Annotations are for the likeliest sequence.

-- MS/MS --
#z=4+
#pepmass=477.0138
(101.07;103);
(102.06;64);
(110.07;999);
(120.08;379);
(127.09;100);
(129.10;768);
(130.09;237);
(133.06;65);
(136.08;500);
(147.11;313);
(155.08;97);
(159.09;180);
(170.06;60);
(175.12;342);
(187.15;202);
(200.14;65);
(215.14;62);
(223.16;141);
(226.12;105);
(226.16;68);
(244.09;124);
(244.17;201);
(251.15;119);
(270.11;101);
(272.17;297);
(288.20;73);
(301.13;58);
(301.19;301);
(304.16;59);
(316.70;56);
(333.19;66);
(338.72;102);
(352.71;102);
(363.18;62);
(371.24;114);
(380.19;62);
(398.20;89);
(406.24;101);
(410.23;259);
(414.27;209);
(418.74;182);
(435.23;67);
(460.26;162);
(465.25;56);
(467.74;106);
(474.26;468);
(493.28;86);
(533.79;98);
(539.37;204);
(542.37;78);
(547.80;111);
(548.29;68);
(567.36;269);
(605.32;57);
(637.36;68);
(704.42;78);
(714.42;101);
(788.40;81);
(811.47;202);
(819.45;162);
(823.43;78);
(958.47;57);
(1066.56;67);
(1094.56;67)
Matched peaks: 147.11 = y1 +K; 244.17 = y2 +P; 301.19 = y3 +G; 414.27 = y4 +L; 542.37 = y5 +K; 714.42 = y7 +GD; 811.47 = y8 +P; 406.24 = y8(2+); 215.14 = b2 +TI; 371.24 = b3 +R; 567.36 = b5 +PV; 704.42 = b6 +H; 352.71 = b6(2+); 819.45 = b7 +D; 410.23 = b7(2+); 474.26 = b8(2+) +Q; 547.80 = b9(2+) +F; 129.10 = y1-18; 130.09 = y1-17; 226.16 = y2-18; 465.25 = b8-18(2+); 187.15 = a2; 539.37 = a5; 127.09 = internal PG-28; 155.08 = internal PG; 244.09 = internal DQ; 270.11 = internal PGD; 101.07 = imm. Q; 110.07 = imm. H; 120.08 = imm. F
Possible identities:
1. TIRPVHDQFPGDKLGPK | high
Elemental formula: C86H137N25O24
Theoretical neutral mass: 1904.0268 Da
Precursor mass error: -0.4 ppm
Matched intensity: 63%
Bond coverage: 13 of 16
From protein: Large ribosomal subunit protein mL41 (mrpl27, Q7S5W0)
Protein's organism: Neurospora crassa
Order taken from the database: T1-I2, P4-V5, G11-D12

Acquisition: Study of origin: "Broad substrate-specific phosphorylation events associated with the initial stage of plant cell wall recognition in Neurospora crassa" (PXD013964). The sample analysed here came from Neurospora crassa. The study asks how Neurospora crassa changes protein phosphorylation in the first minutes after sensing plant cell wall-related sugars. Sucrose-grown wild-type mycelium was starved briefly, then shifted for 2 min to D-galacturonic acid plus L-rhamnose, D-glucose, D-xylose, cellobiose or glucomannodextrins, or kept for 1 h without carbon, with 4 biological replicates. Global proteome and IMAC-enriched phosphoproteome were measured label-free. Sample details: strain: FGSC 2489; genotype: wild type; medium: Vogel's salts, pre-grown on 2% sucrose; treatment: D-xylose; dose: 2 mM; time: 2 minute. Protein cleavage by trypsin. Note that the instrument was Q Exactive.